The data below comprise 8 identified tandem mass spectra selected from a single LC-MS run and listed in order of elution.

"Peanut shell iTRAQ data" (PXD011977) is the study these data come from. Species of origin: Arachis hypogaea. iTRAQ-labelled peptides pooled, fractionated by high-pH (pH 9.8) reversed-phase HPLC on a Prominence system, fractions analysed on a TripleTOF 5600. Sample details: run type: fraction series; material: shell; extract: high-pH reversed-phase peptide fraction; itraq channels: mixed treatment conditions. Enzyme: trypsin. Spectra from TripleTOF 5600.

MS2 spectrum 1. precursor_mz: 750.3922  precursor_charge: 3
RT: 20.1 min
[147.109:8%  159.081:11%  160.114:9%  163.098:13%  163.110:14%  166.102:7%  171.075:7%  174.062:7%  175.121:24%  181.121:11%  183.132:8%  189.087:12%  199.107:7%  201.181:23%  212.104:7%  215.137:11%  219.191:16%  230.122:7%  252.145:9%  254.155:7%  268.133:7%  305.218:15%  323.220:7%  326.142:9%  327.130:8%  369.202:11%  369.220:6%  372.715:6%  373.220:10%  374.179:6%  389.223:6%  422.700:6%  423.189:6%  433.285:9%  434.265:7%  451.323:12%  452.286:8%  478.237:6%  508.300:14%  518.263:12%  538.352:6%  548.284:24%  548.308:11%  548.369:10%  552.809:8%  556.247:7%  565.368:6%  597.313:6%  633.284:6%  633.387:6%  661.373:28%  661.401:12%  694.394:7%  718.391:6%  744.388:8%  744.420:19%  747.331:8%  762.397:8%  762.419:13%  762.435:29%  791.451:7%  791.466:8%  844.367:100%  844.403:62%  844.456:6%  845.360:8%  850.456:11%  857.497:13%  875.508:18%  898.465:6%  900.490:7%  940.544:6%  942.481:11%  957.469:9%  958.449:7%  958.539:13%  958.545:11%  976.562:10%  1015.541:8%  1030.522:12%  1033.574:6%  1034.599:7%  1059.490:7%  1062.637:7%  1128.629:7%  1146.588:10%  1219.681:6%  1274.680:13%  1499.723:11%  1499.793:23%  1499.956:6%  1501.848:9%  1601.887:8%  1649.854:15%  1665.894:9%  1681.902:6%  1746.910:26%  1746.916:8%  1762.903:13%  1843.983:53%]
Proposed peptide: (itraq8)-QDITITGASTLPNDEVDR (near certain, 99%)
Formula: C87[13C]7H157N26[15N]O36 | Matched intensity: 29%
Fragment annotation: 844.367 = y7; 762.435 = b4; 661.373 = b3; 175.121 = y1; 744.420 = b4-H2O; 875.508 = b5; 1274.680 = b10-H2O; 857.497 = b5-H2O; 518.263 = y4; 958.545 = b6-H2O; 548.308 = b2; 976.562 = b6; 957.469 = y8; 327.130 = PND internal; 747.331 = y6; 744.388 = precursor-H2O^3; 1033.574 = b7; 633.387 = a3; 422.700 = y7^2; 633.284 = y5; 389.223 = y3

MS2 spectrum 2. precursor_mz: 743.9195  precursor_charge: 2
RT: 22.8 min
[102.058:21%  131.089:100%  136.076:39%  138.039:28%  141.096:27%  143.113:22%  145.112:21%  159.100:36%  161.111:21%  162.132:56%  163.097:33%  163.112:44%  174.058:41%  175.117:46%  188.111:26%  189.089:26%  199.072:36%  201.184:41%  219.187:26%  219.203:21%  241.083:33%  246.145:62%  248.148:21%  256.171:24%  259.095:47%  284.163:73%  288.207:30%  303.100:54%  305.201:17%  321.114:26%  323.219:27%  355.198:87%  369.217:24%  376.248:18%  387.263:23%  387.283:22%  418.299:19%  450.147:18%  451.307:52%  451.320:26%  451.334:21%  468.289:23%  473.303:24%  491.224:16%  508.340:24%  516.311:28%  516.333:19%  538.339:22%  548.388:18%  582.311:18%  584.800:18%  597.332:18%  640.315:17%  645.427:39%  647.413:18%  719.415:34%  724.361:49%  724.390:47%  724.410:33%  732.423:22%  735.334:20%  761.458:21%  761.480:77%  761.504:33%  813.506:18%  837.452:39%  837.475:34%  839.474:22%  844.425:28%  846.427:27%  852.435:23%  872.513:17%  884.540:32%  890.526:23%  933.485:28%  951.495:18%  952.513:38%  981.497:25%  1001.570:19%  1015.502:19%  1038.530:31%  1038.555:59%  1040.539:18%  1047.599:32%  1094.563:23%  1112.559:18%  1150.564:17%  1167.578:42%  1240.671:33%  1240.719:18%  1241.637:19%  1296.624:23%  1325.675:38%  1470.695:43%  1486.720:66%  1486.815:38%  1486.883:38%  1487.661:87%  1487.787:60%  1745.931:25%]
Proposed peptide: (ac)-AGIAIEEPGVGK(itraq8) (very likely, 90%)
Formula: C59[13C]7H111N16[15N]O21 | Matched intensity: 13%
Fragment annotation: 355.198 = b4; 761.480 = y5; 284.163 = b3; 451.320 = y1; 508.340 = y2; 890.526 = y6; 468.289 = b5; 1001.570 = y7-H2O; 647.413 = y4-NH3; 597.332 = b6; 872.513 = y6-H2O

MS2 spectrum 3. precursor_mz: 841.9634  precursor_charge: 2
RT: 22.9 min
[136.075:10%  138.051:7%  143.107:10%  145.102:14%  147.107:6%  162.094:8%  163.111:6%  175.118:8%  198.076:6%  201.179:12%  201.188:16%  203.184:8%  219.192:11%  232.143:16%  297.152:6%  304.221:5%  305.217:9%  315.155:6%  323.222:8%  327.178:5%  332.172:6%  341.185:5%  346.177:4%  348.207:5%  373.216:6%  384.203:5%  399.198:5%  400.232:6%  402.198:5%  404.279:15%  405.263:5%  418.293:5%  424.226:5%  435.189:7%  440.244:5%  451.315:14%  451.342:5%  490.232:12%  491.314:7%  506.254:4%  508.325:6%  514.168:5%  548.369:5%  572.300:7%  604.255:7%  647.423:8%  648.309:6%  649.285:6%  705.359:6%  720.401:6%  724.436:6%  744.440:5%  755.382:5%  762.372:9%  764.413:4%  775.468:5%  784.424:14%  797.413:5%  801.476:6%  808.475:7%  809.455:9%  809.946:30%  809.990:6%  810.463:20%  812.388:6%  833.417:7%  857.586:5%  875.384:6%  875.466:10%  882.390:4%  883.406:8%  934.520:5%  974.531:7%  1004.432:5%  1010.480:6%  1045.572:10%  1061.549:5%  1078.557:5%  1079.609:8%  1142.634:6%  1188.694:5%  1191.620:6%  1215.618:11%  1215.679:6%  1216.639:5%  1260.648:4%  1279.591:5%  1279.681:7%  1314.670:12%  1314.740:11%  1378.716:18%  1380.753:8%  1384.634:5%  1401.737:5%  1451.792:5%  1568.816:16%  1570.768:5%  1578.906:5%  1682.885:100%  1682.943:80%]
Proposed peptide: (itraq8)-VSM(ox)AVIGTISGDGR (very likely, 90%)
Formula: C63[13C]7H123N20[15N]O24S | Matched intensity: 11%
Fragment annotation: 232.143 = y2; 404.279 = b1; 875.466 = y9; 1045.572 = y11; 762.372 = y8; 175.118 = y1; 1079.609 = b8; 974.531 = y10; 491.314 = b2; 705.359 = y7; 1451.792 = b12

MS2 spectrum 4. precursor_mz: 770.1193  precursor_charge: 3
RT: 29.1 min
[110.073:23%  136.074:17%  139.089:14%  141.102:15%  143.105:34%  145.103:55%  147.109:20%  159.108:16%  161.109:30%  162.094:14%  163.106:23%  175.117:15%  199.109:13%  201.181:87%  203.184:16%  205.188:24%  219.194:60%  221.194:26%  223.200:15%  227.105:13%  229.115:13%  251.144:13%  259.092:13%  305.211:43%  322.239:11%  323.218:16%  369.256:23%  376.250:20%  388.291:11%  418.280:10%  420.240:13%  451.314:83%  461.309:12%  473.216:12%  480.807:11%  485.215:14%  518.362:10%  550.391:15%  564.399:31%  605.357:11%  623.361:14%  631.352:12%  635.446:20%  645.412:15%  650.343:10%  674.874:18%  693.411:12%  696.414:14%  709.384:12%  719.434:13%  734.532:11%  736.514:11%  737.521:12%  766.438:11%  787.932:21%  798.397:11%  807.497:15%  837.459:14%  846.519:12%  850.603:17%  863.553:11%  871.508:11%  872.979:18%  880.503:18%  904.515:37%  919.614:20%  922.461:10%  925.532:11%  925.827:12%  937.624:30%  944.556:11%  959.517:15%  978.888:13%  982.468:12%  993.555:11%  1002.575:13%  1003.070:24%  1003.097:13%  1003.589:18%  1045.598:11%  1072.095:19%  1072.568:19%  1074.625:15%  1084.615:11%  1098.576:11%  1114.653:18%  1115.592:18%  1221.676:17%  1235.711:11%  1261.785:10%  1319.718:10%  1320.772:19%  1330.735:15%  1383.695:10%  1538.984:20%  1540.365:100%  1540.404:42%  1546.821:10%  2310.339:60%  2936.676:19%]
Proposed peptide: (itraq8)-ASGLRDPLFSPEVALK(itraq8) (near certain, 99%)
Formula: C91[13C]14H174N26[15N]2O29 | Matched intensity: 20%
Fragment annotation: 451.314 = y1; 305.211 = intact tag; 904.515 = b6; 564.399 = y2; 787.932 = b12^2; 376.250 = b1; 635.446 = y3; 674.874 = b10^2; 1114.653 = b8; 872.979 = b14^2; 1330.735 = b10-H2O; 837.459 = b13^2; 846.519 = y5-NH3; 631.352 = b9^2; 480.807 = y6^2; 863.553 = y5

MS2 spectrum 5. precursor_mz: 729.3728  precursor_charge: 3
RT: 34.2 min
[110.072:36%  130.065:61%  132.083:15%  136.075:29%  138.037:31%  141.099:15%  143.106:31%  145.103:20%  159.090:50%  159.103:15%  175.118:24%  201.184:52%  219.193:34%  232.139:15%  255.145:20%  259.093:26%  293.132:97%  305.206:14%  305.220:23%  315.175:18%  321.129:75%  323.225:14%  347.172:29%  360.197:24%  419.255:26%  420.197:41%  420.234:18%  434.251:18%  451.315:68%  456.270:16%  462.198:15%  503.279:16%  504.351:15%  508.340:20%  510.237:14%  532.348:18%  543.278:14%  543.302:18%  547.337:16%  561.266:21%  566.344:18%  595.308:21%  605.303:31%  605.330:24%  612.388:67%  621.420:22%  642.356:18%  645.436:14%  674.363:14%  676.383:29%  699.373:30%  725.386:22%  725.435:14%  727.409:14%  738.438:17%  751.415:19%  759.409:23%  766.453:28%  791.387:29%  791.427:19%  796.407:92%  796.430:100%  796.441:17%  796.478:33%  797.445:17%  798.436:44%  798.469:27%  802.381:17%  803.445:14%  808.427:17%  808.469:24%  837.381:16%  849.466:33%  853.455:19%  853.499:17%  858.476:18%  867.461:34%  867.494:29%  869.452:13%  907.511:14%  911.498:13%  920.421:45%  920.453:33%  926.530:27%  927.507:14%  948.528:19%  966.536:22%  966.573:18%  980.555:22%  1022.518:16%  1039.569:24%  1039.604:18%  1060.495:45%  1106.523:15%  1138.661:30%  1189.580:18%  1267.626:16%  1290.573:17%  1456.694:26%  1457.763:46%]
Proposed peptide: (itraq8)-NGQWEWTLAPGVSPSPR (very likely, 90%)
Formula: C92[13C]7H148N27[15N]O28 | Matched intensity: 14%
Fragment annotation: 796.430 = y8; 159.090 = Imm-W; 867.461 = y9; 849.466 = y9-H2O; 699.373 = y7; 419.255 = b1; 175.118 = y1; 980.555 = y10; 255.145 = y2-NH3; 642.356 = y6; 543.278 = y5

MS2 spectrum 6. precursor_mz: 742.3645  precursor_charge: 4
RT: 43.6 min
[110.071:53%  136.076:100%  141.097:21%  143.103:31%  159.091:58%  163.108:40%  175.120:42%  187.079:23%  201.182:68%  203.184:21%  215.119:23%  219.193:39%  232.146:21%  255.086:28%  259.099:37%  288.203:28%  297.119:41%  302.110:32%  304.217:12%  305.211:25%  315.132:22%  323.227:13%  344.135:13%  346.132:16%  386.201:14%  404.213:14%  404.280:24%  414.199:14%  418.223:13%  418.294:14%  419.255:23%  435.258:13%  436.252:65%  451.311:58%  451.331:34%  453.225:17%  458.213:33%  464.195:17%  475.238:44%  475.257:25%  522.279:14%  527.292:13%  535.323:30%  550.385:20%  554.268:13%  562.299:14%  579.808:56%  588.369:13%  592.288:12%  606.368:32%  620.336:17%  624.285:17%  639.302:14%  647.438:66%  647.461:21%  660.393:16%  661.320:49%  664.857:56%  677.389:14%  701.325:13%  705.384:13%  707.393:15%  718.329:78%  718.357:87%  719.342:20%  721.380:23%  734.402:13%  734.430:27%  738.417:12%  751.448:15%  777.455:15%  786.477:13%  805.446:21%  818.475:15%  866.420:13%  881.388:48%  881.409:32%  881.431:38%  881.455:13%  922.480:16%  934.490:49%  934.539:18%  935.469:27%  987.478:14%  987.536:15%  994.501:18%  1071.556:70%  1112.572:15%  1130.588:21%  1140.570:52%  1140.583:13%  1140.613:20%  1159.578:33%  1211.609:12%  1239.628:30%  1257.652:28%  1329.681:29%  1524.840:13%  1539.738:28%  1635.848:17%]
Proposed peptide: (itraq8)-MVAAGAEHSVAITEDGELYGWGWGR (near certain, 99%)
Formula: C125[13C]7H196N35[15N]O40S | Matched intensity: 41%
Fragment annotation: 136.076 = Imm-Y; 718.329 = y6; 1071.556 = b8; 436.252 = b1; 159.091 = Imm-W; 579.808 = b9^2; 664.857 = b11^2; 110.071 = Imm-H; 934.490 = b7; 661.320 = y5; 475.238 = y4; 175.120 = y1; 458.213 = y4-NH3; 881.409 = y7; 606.368 = b3; 535.323 = b2; 1239.628 = b10-H2O; 1257.652 = b10; 734.430 = b5; 305.211 = intact tag; 721.380 = b12^2; 805.446 = b6; 994.501 = y8; 620.336 = b10-H2O^2; 464.195 = YGWG internal; 922.480 = b16^2; 777.455 = a6; 677.389 = b4; 1524.840 = b13-H2O; 418.223 = y3; 701.325 = y6-NH3; 1140.583 = b9-H2O

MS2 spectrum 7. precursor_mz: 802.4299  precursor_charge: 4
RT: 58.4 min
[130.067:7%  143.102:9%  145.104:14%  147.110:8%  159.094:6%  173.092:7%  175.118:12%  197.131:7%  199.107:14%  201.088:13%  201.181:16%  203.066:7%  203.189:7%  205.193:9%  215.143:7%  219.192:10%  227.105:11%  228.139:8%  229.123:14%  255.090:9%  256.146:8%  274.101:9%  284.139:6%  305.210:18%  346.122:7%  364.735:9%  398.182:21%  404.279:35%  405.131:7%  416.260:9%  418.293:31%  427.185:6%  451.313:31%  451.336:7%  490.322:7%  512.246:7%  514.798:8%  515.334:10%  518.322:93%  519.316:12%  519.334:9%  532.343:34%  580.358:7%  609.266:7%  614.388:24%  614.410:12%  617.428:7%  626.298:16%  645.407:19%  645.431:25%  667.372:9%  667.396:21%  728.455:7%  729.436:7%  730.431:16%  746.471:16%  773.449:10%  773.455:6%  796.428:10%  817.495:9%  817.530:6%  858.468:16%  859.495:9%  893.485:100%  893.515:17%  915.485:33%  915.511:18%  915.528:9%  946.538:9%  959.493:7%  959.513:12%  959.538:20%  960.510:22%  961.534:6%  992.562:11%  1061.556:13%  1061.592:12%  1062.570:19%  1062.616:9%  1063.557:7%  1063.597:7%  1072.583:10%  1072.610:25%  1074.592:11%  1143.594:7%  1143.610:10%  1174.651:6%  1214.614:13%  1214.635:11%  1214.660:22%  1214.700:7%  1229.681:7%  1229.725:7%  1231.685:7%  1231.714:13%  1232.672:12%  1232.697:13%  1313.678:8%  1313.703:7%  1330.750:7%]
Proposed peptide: (itraq8)-VNPWNIDAVAEAMDSALIVPESEK(itraq8) (near certain, 99%)
Formula: C128[13C]14H228N34[15N]2O45S | Matched intensity: 31%
Fragment annotation: 893.485 = y5; 518.322 = b2; 404.279 = b1; 451.313 = y1; 667.396 = y3; 398.182 = NPW internal; 915.511 = b5; 305.210 = intact tag; 1214.635 = b8; 992.562 = y6; 1143.610 = b7; 796.428 = y4; 274.101 = DSA internal; 1313.703 = b9; 490.322 = a2; 346.122 = ESE internal; 580.358 = y2; 159.094 = Imm-W
Probable second peptide in the scan: (itraq8)-INITAEDLGVITEDVVQLR [z=3] - 175.118 = y1; 416.260 = y3; 746.471 = b4; 858.468 = y7; 959.513 = y8; 1174.651 = b8; 1231.685 = b9; 1330.750 = b10

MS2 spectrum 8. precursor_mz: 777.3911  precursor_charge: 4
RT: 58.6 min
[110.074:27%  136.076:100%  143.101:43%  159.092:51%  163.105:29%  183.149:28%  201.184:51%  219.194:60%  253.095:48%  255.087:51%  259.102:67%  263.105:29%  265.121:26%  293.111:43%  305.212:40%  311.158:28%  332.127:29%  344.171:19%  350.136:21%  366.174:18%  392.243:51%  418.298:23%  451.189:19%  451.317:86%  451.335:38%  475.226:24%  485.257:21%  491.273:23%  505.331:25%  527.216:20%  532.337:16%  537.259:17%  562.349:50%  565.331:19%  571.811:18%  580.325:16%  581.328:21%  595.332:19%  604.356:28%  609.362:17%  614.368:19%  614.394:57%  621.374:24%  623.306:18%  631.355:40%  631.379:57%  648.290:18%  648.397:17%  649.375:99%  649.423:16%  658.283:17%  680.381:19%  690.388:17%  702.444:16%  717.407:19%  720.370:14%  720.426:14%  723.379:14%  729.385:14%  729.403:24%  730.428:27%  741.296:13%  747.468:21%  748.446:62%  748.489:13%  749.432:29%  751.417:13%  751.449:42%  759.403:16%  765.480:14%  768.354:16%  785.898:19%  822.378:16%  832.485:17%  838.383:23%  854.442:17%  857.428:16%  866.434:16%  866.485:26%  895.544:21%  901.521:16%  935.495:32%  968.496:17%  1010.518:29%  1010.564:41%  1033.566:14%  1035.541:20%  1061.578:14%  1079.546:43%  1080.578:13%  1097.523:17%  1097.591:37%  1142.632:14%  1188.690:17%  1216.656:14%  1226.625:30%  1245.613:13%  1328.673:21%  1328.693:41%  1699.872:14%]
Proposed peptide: (itraq8)-SLGSVFDSFYELEGEYLDHYK(itraq8) (near certain, 99%)
Formula: C130[13C]14H208N30[15N]2O44 | Matched intensity: 36%
Fragment annotation: 136.076 = Imm-Y; 649.375 = b4; 451.317 = y1; 748.446 = b5; 631.379 = b4-H2O; 392.243 = b1; 562.349 = b3; 1079.546 = b8-H2O; 751.449 = y3; 1010.564 = b7; 305.212 = intact tag; 1097.591 = b8; 1226.625 = b9-H2O; 730.428 = b5-H2O; 110.074 = Imm-H; 505.331 = b2; 350.136 = FDS internal; 1328.673 = y8; 527.216 = SFYE internal; 785.898 = y10^2; 366.174 = LDH internal; 571.811 = y6^2; 1097.523 = y15-H2O^2; 720.370 = y9-H2O^2; 1142.632 = y6; 1699.872 = y11